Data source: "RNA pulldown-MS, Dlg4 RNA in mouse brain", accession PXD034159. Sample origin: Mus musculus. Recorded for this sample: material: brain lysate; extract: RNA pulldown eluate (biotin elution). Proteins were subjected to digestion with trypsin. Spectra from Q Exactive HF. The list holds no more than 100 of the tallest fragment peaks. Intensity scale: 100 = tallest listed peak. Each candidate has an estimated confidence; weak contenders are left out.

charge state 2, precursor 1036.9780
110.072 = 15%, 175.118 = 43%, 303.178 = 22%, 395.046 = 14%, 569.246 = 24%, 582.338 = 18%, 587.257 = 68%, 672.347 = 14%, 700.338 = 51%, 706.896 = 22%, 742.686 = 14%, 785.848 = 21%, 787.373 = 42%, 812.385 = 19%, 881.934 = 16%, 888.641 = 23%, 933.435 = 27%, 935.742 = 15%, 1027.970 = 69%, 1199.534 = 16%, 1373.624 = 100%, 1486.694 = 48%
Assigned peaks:
y12 1373.624
parent-H2O++ 1027.970
b6 587.257
b7 700.338
y13 1486.694
y1 175.118
b8 787.373
b6-H2O 569.246
y2 303.178
y14++ 812.385
y10 1199.534
immonium H 110.072
a7 672.347
Suggested sequence: [Gln->pyro-Glu]-QPPGSHLSSYTESTSVEQR - good
PTMs: cyclisation to pyroglutamate on the N-terminus; Monoisotopic mass: 2071.9447 Da; Observed mass: 2071.941 Da; Residues whose order the peaks leave open: Q1-S5, Y10-E17